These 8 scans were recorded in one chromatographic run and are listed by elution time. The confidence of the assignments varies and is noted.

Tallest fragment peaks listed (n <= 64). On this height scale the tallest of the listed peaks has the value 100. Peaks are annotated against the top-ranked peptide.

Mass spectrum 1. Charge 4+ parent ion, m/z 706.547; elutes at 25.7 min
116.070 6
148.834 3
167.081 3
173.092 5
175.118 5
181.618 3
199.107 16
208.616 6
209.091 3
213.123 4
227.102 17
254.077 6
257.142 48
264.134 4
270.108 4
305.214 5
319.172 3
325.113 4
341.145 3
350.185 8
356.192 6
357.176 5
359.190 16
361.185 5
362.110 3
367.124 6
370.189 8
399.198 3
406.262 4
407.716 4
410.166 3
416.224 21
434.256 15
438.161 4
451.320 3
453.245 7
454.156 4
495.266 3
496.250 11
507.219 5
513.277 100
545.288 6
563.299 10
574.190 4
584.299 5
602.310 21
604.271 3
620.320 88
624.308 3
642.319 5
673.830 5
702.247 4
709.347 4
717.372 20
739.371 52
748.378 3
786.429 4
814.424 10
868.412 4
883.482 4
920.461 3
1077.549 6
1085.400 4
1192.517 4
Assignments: {"y1": 175.118, "y3": 319.172, "y4": 416.224, "y4++": 208.616, "y5": 513.277, "y5++": 257.142, "y6": 642.319, "y7": 739.371, "y7++": 370.189, "y8": 868.412, "b1": 434.256, "b2": 563.299, "b3": 620.320, "b4": 717.372, "b5": 814.424, "y4-NH3": 399.198, "y5-H2O": 495.266, "y5-NH3": 496.250, "y6-H2O": 624.308, "y7-H2O++": 361.185, "b2-H2O": 545.288, "b3-H2O": 602.310, "b8-H3PO4": 1077.549, "a1": 406.262, "a5": 786.429, "internal-EP-CO": 199.107, "internal-EP-H2O": 209.091, "internal-EP": 227.102, "internal-PDG": 270.108, "internal-PDGA": 341.145, "internal-PPS[Phospho]": 362.110, "internal-PPS[Phospho]PD": 574.190, "intact tag": 305.214}
Match: [TMTpro]-EEGPPPPS[Phospho]PDGASS[Phospho]DAEPEPPSGR
Reliability: tentative
Other contenders: [TMTpro]-EEGPPPPS[Phospho]PDGAS[Phospho]SDAEPEPPSGR [tentative]

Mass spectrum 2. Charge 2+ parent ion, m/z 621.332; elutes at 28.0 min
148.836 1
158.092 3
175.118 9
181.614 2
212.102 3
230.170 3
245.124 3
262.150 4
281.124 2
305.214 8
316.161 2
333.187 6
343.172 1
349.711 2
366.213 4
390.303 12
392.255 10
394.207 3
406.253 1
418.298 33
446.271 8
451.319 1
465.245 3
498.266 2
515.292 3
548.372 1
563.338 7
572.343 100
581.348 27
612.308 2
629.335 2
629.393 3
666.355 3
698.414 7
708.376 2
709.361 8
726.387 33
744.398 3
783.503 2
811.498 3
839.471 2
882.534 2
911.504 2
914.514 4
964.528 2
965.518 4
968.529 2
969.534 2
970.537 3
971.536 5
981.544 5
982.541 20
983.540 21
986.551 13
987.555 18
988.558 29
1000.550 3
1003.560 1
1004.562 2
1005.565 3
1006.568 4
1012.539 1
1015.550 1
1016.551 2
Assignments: {"y1": 175.118, "y2": 262.150, "y3": 333.187, "y4": 446.271, "b1": 418.298, "b3": 629.393, "y1-NH3": 158.092, "y2-NH3": 245.124, "y3-NH3": 316.161, "y5-H3PO4": 515.292, "y6-H3PO4": 629.335, "y7-H3PO4": 726.387, "b4-H3PO4": 698.414, "b5-H3PO4": 811.498, "b6-H3PO4": 882.534, "a1": 390.303, "prec-H3PO4++": 572.343, "internal-PN": 212.102, "intact tag": 305.214}
Match: [TMTpro]-LPNS[Phospho]IASR
Reliability: confident
Other contenders: none close
Theoretical neutral mass: 1240.6501 Da | Backbone bonds with an ion: 6 of 7

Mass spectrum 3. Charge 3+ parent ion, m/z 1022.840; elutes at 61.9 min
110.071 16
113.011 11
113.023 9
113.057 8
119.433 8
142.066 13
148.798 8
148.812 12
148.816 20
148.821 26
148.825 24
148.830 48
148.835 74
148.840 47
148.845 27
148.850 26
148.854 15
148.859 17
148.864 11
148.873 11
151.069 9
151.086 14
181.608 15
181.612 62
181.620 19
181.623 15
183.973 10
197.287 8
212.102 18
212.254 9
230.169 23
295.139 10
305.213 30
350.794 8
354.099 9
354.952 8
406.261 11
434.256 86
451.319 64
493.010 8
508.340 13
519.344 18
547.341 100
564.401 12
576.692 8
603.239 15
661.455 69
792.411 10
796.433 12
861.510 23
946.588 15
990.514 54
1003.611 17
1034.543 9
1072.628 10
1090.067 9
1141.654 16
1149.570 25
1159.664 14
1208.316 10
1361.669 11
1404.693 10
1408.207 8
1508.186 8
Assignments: {"y1": 451.319, "y2": 564.401, "y3": 661.455, "y6": 946.588, "y7": 1003.611, "b1": 434.256, "b2": 547.341, "b6": 1034.543, "b7": 1149.570, "y8-H3PO4": 1072.628, "y9-H3PO4": 1159.664, "a1": 406.261, "a2": 519.344, "internal-PFNED": 603.239, "immonium H": 110.071, "intact tag": 305.213}
Match: [TMTpro]-EIPFNEDPNPNTHSS[Phospho]GPSTPLK[TMTpro]
Reliability: leaning
Other contenders: [TMTpro]-EIPFNEDPNPNTHS[Phospho]SGPSTPLK[TMTpro] [doubtful]

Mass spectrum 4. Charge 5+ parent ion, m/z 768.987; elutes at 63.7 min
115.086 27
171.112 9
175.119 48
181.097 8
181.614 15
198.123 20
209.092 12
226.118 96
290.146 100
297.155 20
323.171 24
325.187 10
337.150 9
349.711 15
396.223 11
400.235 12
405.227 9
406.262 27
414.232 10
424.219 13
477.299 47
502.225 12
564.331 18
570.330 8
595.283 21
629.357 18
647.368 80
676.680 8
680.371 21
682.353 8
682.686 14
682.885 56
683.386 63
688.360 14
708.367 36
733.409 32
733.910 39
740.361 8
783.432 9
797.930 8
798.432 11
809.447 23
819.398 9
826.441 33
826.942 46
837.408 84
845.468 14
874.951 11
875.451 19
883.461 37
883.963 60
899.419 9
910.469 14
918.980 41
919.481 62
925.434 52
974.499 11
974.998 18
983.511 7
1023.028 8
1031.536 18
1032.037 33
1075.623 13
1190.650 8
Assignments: {"y1": 175.119, "y2": 290.146, "y4": 502.225, "y10++": 570.330, "y12++": 682.885, "y13++": 733.409, "y14++": 797.930, "y15++": 826.441, "y16++": 883.461, "y17++": 918.980, "y19++": 1031.536, "b1": 406.262, "b2": 477.299, "b3": 564.331, "y6-NH3": 740.361, "y16-NH3++": 874.951, "y17-NH3++": 910.469, "y18-NH3++": 974.499, "y19-NH3++": 1023.028, "b4-H3PO4": 647.368, "b6-H3PO4": 845.468, "b6-H2O": 925.434, "internal-GL": 171.112, "internal-PQ-CO": 198.123, "internal-PQ": 226.118, "internal-PQA": 297.155, "internal-PPQ": 323.171, "internal-PQV": 325.187, "internal-PQVA": 396.223, "internal-TPPQ": 424.219, "y12++ isotope": 683.386, "y13++ isotope": 733.910, "y14++ isotope": 798.432, "y15++ isotope": 826.942, "y16-NH3++ isotope": 875.451, "y16++ isotope": 883.963, "y17++ isotope": 919.481, "y18-NH3++ isotope": 974.998, "y19++ isotope": 1032.037}
Match: [TMTpro]-TAST[Phospho]PTPPQTGGGLEPQANGETPQVAVIVRPDDR
Reliability: fairly confident
Other contenders: none close
Theoretical neutral mass: 3839.9016 Da | Backbone bonds with an ion: 14 of 33

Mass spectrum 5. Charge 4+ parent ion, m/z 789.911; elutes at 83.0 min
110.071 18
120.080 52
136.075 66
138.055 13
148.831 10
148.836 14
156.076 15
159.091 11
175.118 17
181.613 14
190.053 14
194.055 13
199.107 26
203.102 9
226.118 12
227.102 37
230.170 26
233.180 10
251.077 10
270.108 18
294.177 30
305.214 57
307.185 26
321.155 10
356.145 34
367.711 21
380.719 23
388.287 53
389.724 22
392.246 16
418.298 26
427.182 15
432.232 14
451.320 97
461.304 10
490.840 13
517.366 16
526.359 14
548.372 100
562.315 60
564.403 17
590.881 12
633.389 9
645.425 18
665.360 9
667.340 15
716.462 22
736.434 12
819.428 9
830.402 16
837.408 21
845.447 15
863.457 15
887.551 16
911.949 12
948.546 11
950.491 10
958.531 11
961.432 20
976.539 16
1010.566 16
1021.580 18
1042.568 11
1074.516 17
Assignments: {"y1": 451.320, "y2": 548.372, "y3++": 490.840, "y4++": 526.359, "y5++": 590.881, "b1": 392.246, "b6": 961.432, "b7": 1074.516, "b3-H3PO4": 562.315, "b6-H3PO4": 863.457, "b7-H3PO4": 976.539, "internal-PEE": 356.145, "internal-PEEA": 427.182, "internal-EAK[TMTpro]": 633.389, "immonium F": 120.080, "intact tag": 305.214}
Match: [TMTpro]-STS[Phospho]PFGIPEEASEM[Oxidation]LEAK[TMTpro]PK[TMTpro]
Reliability: leaning
Other contenders: [TMTpro]-ST[Phospho]SPFGIPEEASEM[Oxidation]LEAK[TMTpro]PK[TMTpro] [doubtful]

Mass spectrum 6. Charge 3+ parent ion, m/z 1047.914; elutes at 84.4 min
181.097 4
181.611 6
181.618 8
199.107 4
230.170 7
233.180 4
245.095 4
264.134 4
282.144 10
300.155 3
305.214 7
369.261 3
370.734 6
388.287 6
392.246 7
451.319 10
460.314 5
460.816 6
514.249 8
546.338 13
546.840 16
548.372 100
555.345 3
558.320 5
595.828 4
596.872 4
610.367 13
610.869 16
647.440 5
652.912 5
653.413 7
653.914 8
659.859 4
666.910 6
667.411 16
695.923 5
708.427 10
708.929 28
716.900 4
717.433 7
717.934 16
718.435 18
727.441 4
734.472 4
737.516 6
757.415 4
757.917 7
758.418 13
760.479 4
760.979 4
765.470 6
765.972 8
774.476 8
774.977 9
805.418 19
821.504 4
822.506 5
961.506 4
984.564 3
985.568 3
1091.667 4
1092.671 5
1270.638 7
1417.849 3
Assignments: {"y1": 451.319, "y2": 548.372, "y3": 647.440, "y4": 734.472, "y5": 821.504, "y6": 984.564, "b1": 737.516, "b1++": 369.261, "b3-H3PO4++": 460.314, "b5-H3PO4": 1091.667, "b5-H3PO4++": 546.338, "b6-H3PO4++": 610.367, "b7-H3PO4++": 666.910, "b8-H2O++": 757.415, "b10-H3PO4++": 822.506, "internal-PTT-H2O": 282.144, "internal-PTT": 300.155, "internal-PTTVD": 514.249, "intact tag": 305.214, "b3-H3PO4++ isotope": 460.816, "b5-H3PO4++ isotope": 546.840, "b6-H3PO4++ isotope": 610.869, "b8-H2O++ isotope": 757.917, "b8-H2O++ 2nd isotope": 758.418, "y6 isotope": 985.568, "b5-H3PO4 isotope": 1092.671}
Match: [TMTpro]-K[TMTpro]LS[Phospho]GDQITLPTTVDYSSVPK[TMTpro]
Reliability: confident
Other contenders: none close
Theoretical neutral mass: 3140.7192 Da | Backbone bonds with an ion: 7 of 19

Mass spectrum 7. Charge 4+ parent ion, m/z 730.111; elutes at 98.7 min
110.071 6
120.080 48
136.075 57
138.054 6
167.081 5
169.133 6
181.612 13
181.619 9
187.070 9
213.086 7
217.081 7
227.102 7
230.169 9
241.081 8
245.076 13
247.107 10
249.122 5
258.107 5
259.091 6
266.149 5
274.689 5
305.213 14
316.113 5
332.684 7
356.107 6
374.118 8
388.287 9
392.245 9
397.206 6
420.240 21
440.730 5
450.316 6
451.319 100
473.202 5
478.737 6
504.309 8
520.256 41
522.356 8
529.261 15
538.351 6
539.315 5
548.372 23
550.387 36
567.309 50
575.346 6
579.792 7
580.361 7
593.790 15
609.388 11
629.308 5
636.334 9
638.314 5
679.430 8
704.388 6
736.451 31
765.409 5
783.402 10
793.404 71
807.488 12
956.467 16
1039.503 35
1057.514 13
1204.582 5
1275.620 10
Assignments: {"y1": 451.319, "y2": 550.387, "y3": 679.430, "y4": 736.451, "y5": 807.488, "b1": 420.240, "b2": 567.309, "b4": 793.404, "b5": 956.467, "b6": 1057.514, "b7": 1204.582, "b8": 1275.620, "b6-H2O": 1039.503, "a1": 392.245, "a2": 539.315, "a4": 765.409, "internal-AD": 187.070, "internal-DE-CO": 217.081, "internal-PE": 227.102, "internal-EE-H2O": 241.081, "internal-DE": 245.076, "internal-TF": 249.122, "internal-AGE": 258.107, "internal-EE": 259.091, "internal-ADE": 316.113, "internal-DEE-H2O": 356.107, "internal-DEE": 374.118, "immonium F": 120.080, "immonium Y": 136.075, "intact tag": 305.213}
Match: [TMTpro]-DFPEYTFAIADEEDYAGEVK[TMTpro]
Reliability: confident
Other contenders: none close
Theoretical neutral mass: 2916.4202 Da | Backbone bonds with an ion: 12 of 19

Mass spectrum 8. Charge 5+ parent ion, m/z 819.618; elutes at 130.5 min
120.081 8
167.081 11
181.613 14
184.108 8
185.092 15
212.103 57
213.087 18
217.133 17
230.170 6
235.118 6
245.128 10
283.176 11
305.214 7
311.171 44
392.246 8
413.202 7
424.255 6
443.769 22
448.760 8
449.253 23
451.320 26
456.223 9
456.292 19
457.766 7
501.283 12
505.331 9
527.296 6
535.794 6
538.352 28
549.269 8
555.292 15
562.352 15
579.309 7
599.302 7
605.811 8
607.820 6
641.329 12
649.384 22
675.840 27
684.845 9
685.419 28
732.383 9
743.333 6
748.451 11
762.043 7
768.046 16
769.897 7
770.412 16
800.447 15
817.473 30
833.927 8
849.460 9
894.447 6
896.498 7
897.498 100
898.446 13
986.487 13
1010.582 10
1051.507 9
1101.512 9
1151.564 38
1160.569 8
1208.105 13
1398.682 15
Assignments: {"y4": 456.292, "y7": 770.412, "y9": 986.487, "y10": 1101.512, "y13": 1398.682, "b7++": 549.269, "b8++": 605.811, "b9++": 641.329, "b10++": 684.845, "b12++": 769.897, "b13++": 833.927, "b14++": 898.446, "b5-NH3": 894.447, "b10-H2O++": 675.840, "b11-H2O++": 732.383, "b14-H3PO4++": 849.460, "internal-PSLD": 413.202, "intact tag": 305.214}
Match: [TMTpro]-RPSS[Phospho]VGELASLGQELQAITTATTPSLDSEGQEPALR
Reliability: tentative
Other contenders: [TMTpro]-RPS[Phospho]SVGELASLGQELQAITTATTPSLDSEGQEPALR [doubtful]

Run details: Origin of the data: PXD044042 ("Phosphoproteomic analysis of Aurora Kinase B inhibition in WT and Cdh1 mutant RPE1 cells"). Sample organism: Homo sapiens. The sample: strain: RPE1; material: cells; tmt mix: wild type and Cdh1 mutant, barasertib and untreated. The enzyme used for digestion was trypsin. How were the spectra acquired? On Orbitrap Eclipse, using HCD.